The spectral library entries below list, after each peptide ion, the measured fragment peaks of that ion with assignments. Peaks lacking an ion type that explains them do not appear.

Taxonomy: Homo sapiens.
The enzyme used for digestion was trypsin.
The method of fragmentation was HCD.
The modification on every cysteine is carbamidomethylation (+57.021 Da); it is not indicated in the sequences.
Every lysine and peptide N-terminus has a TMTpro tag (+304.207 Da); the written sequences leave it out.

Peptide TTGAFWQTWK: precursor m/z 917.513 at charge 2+
120.0809   31 F immonium
159.0914   24 W immonium
305.2156   63 tag ion
406.2640   35 b1
451.3214   100 y1
564.3328   20 b3
607.3770   19 a4
635.3702   50 b4
637.4005   44 y2
738.4496   36 y3
754.4423   14 a5
782.4379   71 b5
866.5081   22 y4
940.5251   12 a6
968.5162   33 b6
1052.5848   25 y5
1096.5740   35 b7
1197.6227   20 b8
Match confidence: very high